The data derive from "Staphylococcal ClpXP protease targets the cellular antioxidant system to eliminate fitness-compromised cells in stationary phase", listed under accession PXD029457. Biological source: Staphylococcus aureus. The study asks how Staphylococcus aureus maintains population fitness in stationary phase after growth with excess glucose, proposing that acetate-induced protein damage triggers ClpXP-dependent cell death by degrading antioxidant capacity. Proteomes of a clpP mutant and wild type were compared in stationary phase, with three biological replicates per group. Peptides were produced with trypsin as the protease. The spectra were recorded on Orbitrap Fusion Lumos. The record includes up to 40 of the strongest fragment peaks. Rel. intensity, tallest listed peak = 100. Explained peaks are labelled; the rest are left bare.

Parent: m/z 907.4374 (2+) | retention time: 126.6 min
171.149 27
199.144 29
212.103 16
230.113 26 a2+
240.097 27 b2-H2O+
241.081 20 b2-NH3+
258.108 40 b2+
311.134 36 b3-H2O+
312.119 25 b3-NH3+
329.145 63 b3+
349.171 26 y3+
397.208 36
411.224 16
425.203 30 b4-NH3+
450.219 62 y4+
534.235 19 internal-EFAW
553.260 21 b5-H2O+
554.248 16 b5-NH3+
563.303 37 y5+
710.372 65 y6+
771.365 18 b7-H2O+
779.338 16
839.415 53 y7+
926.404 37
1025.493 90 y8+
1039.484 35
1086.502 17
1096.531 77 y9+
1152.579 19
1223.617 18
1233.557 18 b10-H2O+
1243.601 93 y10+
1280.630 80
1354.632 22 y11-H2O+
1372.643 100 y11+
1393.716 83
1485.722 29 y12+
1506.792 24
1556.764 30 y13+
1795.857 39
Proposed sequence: QEAIEFAWEFLTSDK
Posterior probability: 99%
Molecular formula: C84H120N18O27 | Monoisotopic mass: 1812.8570 Da | Error: +1.8 ppm | Intensity explained: 68% | Backbone bonds with an ion: 11 of 14 | Neutral mass: 1812.860 Da